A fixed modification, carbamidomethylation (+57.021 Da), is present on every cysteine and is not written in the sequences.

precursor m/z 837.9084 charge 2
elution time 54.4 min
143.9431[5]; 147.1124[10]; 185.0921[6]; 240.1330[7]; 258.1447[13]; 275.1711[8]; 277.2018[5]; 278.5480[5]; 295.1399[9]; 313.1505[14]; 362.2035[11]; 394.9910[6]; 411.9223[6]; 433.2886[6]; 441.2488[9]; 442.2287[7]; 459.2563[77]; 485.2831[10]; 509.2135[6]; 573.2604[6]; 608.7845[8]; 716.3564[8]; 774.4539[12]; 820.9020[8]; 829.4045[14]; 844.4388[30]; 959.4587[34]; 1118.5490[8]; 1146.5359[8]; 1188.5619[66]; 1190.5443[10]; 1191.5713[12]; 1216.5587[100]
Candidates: {"GTAVRPFDDEGAPSQK": "99%"}
Modified residues: none
Precursor mass error: +0.8 ppm
Share of listed intensity explained: 78%
Backbone bonds with an ion: 8 of 15
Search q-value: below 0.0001
Protein's organism: Bdellovibrio bacteriovorus
Observed mass: 1673.802 Da
Order not fixed by the main ion series: G1-R5, P6-D8, E10-G11
Peaks accounted for: 147.1124 y1 | 275.1711 y2 | 362.2035 y3 | 459.2563 y4 | 716.3564 y7 | 485.2831 b5 | 844.4388 b8 | 959.4587 b9 | 573.2604 b11^2 | 1216.5587 b12 | 608.7845 b12^2 | 258.1447 y2-NH3 | 441.2488 y4-H2O | 442.2287 y4-NH3 | 1188.5619 a12 | 185.0921 internal PS | 295.1399 internal PSQ-H2O | 313.1505 internal PSQ

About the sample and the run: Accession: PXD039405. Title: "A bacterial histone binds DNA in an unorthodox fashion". Sample conditions: organism: Bdellovibrio bacteriovorus; material: cells; extract: whole cell extract; method: Q Exactive, HCD, 120 min gradient. Protease: trypsin. MS2 fragmentation method: HCD.